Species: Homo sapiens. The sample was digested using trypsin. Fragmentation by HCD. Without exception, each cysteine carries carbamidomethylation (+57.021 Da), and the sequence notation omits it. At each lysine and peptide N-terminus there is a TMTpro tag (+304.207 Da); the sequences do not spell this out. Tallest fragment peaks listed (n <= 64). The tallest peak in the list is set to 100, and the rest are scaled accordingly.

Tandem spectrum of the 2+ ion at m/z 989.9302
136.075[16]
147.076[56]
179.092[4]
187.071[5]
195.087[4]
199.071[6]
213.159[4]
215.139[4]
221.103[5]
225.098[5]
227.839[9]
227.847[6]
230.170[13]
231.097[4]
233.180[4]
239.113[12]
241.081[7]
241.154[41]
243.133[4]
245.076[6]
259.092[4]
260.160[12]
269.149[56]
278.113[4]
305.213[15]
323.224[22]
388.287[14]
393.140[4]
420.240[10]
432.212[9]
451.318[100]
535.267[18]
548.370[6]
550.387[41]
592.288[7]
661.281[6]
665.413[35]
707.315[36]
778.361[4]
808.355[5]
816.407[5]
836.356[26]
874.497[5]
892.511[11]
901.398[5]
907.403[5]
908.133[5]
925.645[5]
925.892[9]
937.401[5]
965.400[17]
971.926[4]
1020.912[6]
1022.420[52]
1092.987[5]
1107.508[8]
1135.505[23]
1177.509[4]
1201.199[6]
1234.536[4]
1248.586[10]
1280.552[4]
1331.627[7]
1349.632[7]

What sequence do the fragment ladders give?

Neutral mass 1977.846 Da (precursor m/z 989.9302, 2+).

In the b series, reading runs from the N-terminus and begins at a proton (1.007):
b1 420.240: +419.233 = D with the terminal +304.21
b2 535.267: +115.027 = D
b3 592.288: +57.021 = G
b4 707.315: +115.027 = D
b5 836.356: +129.041 = E
b6 965.400: +129.044 = E
b7 1022.420: +57.020 = G
b8 1135.505: +113.085 = L/I
b9 1248.586: +113.081 = L/I
b10 1349.632: +101.046 = T
Gap from the last b ion to MH+ - H2O: 611.21 = a gap that this step does not resolve

What the steps support is DDGDEEGLLT[611.21]; they leave the rest open. I and L are not distinguished.

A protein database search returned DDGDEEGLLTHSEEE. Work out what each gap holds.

HSEEE accounts for the 611.21 gap (calc. 611.219).
The peptide's calculated mass is 1977.861 Da.

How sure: highly likely
Matched peaks: y2-H2O (259.092), intact tag (305.213), b1 (420.240), b2 (535.267), b3 (592.288), b4 (707.315), b12-H2O^2 (778.361), b5 (836.356), b14-H2O^2 (907.403), a6 (937.401), b6 (965.400), b7 (1022.420), a8 (1107.508), b8 (1135.505), b9 (1248.586), b10-H2O (1331.627), b10 (1349.632)